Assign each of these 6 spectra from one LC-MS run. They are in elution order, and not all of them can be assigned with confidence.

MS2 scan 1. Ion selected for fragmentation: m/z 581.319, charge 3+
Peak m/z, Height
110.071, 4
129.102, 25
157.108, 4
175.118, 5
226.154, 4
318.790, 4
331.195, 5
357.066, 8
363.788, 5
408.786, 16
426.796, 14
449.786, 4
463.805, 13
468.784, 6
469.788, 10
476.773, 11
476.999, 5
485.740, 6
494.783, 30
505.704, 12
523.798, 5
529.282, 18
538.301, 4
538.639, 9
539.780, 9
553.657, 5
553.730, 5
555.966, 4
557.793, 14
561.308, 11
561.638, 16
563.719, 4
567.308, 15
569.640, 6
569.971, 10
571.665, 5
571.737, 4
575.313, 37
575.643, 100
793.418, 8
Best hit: EKLRRAAEEAERQR
Estimated confidence: 60%
Also possible: none
Observed mass: 1740.935 Da
Peaks accounted for: 157.108 (y1-H2O) | 175.118 (y1) | 485.740 (y8-H2O 2+) | 538.301 (y13 3+) | 575.313 (precursor-H2O 3+) | 575.643 (precursor-NH3 3+)

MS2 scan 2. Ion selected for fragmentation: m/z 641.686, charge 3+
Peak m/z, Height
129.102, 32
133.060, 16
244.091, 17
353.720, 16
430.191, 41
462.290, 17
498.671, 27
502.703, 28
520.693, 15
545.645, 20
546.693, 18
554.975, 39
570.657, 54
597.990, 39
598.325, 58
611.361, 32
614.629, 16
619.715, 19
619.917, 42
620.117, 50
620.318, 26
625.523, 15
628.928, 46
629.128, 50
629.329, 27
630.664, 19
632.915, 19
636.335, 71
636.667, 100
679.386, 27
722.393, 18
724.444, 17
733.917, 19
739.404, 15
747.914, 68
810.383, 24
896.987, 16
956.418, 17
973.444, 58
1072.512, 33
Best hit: QRTPKIQVYSRHPAEN-[-0.9840]
Estimated confidence: 90%
Also possible: none
Molecular formula: C83H135N29O24 | Matched intensity: 15% | From protein: Beta-2-microglobulin (B2M, P61769) | Protein's organism: Homo sapiens | Observed mass: 1922.036 Da | Order taken from the database: Q1-K5, Q7-R11, P13-N16
Peaks accounted for: 244.091 (y2-NH3) | 353.720 (b6-H2O 2+) | 611.361 (b5) | 679.386 (b11 2+) | 724.444 (b6) | 739.404 (b12-NH3 2+) | 747.914 (b12 2+)

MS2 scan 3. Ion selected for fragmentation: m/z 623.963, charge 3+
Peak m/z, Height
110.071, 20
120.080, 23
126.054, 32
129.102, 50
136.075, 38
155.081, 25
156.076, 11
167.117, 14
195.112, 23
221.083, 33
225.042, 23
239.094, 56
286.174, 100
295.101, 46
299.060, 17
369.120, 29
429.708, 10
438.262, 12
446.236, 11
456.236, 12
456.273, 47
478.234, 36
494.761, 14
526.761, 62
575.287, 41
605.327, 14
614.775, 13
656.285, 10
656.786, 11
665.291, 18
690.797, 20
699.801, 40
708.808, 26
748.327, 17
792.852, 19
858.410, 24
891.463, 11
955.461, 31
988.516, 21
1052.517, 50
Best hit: DNGHLYREDQTSPAPGL
Estimated confidence: 90%
Also possible: none
Molecular formula: C79H120N24O29 | Matched intensity: 27% | From protein: Phosphoinositide-3-kinase-interacting protein 1 (PIK3IP1, Q96FE7) | Protein's organism: Homo sapiens | Observed mass: 1868.867 Da | Order taken from the database: D1-T11, P13-A14, P15-L17
Peaks accounted for: 110.071 (immonium H) | 136.075 (immonium Y) | 286.174 (y3) | 656.285 (b11-H2O 2+) | 656.786 (b11-H2O 2+ isotope) | 665.291 (b11 2+) | 699.801 (b12-H2O 2+) | 708.808 (b12 2+) | 748.327 (b13-H2O 2+) | 792.852 (b14 2+)

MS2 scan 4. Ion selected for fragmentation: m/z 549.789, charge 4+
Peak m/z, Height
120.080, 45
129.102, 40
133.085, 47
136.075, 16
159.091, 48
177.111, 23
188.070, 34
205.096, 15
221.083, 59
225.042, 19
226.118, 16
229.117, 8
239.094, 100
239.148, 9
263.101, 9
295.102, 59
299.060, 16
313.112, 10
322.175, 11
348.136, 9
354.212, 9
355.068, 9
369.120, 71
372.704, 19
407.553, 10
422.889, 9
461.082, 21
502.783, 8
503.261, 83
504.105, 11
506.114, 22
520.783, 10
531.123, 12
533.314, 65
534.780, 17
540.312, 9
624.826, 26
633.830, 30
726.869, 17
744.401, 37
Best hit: FDGKDVLRHPTWPQKSVW
Estimated confidence: 90%
Also possible: none
Molecular formula: C103H150N28O26 | Matched intensity: 27% | From protein: Collagen alpha-1(XVIII) chain (COL18A1, P39060) | Protein's organism: Homo sapiens | Observed mass: 2195.127 Da | Order taken from the database: F1-D2, G3-H9, P10-T11, P13-V17
Peaks accounted for: 120.080 (immonium F) | 159.091 (immonium W) | 205.096 (y1) | 263.101 (b2) | 354.212 (int(PQK)) | 372.704 (y6 2+) | 422.889 (b11 3+) | 534.780 (b9 2+) | 540.312 (int(PQKSV)) | 624.826 (b11-H2O 2+) | 633.830 (b11 2+) | 726.869 (b12 2+) | 744.401 (y6)

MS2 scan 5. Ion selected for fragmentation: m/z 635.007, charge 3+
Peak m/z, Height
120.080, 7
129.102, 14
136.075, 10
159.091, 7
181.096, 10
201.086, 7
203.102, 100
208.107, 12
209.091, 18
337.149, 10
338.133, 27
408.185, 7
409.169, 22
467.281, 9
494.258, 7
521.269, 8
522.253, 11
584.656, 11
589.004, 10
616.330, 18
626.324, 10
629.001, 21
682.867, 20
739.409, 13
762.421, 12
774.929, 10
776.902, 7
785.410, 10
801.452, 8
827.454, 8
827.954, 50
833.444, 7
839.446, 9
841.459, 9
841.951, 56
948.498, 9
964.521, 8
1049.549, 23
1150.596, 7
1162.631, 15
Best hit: AVTTPEHATLETILRHN
Estimated confidence: 35%
Also possible: none
Observed mass: 1901.999 Da
Peaks accounted for: 626.324 (b12 2+) | 629.001 (precursor-H2O 3+) | 682.867 (b13 2+) | 739.409 (b14 2+) | 1150.596 (b11)

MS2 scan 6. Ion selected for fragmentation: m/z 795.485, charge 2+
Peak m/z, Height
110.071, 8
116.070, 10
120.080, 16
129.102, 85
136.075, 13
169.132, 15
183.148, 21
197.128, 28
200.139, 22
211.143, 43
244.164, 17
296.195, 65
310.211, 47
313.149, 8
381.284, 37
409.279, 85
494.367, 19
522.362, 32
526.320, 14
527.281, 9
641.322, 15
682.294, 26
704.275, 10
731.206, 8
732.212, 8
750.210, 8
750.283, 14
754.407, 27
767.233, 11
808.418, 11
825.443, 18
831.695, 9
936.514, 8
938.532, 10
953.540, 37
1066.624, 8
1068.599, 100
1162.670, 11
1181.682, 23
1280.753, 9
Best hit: LPVVLPQSTLNLAKP
Estimated confidence: 99%
Also possible: none
Molecular formula: C74H128N18O20 | Matched intensity: 68% | From protein: Serine protease 23 (PRSS23, O95084) | Protein's organism: Homo sapiens | Observed mass: 1588.955 Da | Order taken from the database: L1-P2, P6-N11, L12-A13
Peaks accounted for: 116.070 (y1) | 169.132 (int(PV-CO)) | 183.148 (a2) | 197.128 (int(PV)) | 200.139 (int(AK)) | 211.143 (b2) | 244.164 (y2) | 296.195 (int(PVV)) | 310.211 (b3) | 313.149 (int(PQS)) | 381.284 (a4) | 409.279 (b4) | 494.367 (a5) | 522.362 (b5) | 527.281 (int(PQSTL)) | 641.322 (int(PQSTLN)) | 953.540 (y9-H2O) | 1068.599 (y10) | 1162.670 (b11) | 1181.682 (y11) | 1280.753 (y12)

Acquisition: The biological material was derived from Homo sapiens. Conditions of this sample: material: tumor tissue; clinical group: clear cell renal cell carcinoma; extract: HLA class II peptides (Tü39 and L243 immunoprecipitation). The experiment did not involve protease digestion of the sample. Acquired on LTQ Orbitrap with HCD.